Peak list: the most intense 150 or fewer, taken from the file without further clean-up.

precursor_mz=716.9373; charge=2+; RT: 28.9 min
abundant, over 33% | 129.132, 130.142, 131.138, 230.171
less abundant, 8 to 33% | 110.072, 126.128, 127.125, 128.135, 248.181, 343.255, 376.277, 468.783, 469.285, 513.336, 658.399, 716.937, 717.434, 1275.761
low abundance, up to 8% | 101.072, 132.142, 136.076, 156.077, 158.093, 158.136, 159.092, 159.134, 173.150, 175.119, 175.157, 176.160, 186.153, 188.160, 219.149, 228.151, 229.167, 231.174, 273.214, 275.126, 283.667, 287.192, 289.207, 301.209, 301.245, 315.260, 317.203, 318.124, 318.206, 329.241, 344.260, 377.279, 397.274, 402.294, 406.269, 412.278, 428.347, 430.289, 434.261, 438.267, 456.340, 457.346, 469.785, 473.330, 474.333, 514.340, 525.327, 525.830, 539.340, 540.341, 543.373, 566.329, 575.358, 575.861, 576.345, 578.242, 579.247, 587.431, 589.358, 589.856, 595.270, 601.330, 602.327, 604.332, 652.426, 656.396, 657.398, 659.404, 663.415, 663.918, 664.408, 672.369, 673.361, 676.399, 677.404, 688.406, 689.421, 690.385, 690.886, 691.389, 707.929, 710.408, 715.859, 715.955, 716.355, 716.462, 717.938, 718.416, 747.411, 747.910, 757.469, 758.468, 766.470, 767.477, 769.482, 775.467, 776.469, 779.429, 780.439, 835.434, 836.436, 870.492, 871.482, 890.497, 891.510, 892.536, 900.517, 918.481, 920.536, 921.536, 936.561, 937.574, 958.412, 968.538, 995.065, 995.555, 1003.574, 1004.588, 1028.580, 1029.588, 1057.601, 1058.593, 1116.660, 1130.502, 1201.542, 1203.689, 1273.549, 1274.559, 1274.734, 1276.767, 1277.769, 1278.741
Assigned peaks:
130.14	reporter ion
131.14	reporter ion
129.13	reporter ion
230.17	intact tag
126.13	reporter ion
128.14	reporter ion
127.13	reporter ion
716.94	parent++
376.28	y1
658.40	b4
717.43	parent++ M+1
110.07	immonium H
513.34	y2
717.94	parent++ M+2
757.47	b5
430.29	b2
317.20	b1
136.08	immonium Y
676.40	y3
775.47	y4
231.17	intact tag M+1
920.54	b6
659.40	b4 M+1
377.28	y1 M+1
890.50	y5
402.29	a2
543.37	b3
1003.57	y6
758.47	b5 M+1
289.21	a1
892.54	a6
921.54	b6 M+1
1057.60	b7
677.40	y3 M+1
707.93	parent-H2O++
776.47	y4 M+1
132.14	reporter ion M+1
514.34	y2 M+1
318.21	b1 M+1
1116.66	y7
412.28	b2-H2O
Suggested sequence: [+229.1629]-SIIDVYHK[+229.1629] (almost certain, 99%)
Modifications: a TMT 6/10/11-plex tag on the N-terminus and a TMT 6/10/11-plex tag on K8 | Precursor mass error: +7.6 ppm | Matched intensity: 64% | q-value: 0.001 | Source protein: Protein S100-A8 (S100A8, P05109) | Protein's organism: Homo sapiens | Measured neutral mass: 1431.860 Da | Residues the ladder does not order: none

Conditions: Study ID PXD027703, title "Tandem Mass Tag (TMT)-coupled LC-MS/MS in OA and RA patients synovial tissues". The sample was obtained from Homo sapiens. Conditions of this sample: run type: fraction series; material: synovial tissue; mixed groups: rheumatoid arthritis pools and osteoarthritis pools; extract: high pH reversed-phase peptide fraction. The proteins were cleaved with trypsin. Setup: Q Exactive, HCD.